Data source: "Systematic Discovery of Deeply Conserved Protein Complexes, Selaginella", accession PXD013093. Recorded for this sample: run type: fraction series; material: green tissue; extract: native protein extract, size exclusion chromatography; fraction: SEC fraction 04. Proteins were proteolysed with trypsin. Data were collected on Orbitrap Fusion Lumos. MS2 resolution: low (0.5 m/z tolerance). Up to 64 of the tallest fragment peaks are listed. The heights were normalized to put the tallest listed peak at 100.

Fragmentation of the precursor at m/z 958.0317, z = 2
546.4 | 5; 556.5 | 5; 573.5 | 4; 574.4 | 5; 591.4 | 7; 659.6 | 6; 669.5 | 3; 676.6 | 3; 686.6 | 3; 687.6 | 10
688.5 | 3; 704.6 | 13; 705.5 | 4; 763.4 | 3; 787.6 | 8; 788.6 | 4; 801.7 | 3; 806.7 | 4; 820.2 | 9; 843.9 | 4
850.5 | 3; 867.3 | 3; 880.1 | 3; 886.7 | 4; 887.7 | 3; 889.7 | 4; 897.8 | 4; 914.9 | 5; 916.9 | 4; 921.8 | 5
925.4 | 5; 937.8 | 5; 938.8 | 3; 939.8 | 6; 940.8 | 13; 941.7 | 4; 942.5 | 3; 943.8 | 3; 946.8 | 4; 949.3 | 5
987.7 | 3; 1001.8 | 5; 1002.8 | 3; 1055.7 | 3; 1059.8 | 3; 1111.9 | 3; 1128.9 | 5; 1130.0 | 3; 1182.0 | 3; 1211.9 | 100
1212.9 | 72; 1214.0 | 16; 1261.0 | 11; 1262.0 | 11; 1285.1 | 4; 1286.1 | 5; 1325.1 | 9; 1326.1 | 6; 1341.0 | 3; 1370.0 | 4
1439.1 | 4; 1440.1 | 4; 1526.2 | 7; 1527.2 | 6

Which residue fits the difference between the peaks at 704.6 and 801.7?
Between the peaks lies a gap of 97.1, matching proline (P), for which the residue mass is 97.1.

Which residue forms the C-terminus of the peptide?
The residue is arginine (R).

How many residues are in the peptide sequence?
16 residues.

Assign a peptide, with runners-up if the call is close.
IYISNLPLDVQIEELR - near certain, 99%

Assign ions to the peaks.
546.4 y4
573.5 b5-H2O
574.4 b5-NH3
591.4 b5
659.6 y5
676.6 a6
686.6 b6-H2O
687.6 b6-NH3
688.5 b6-NH3 iso1
704.6 b6
705.5 b6 iso1
787.6 y6
788.6 y6 iso1
801.7 b7
820.2 y14(2+)
886.7 y7
887.7 y7 iso1
897.8 b8-NH3
914.9 b8
1111.9 b10-NH3
1128.9 b10
1130.0 b10 iso1
1211.9 y10
1212.9 y10 iso1
1325.1 y11
1326.1 y11 iso1
1370.0 b12
1439.1 y12
1440.1 y12 iso1
1526.2 y13
1527.2 y13 iso1

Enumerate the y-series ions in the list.
y4, y5, y6, y7, y10, y11, y12, y13 and y14.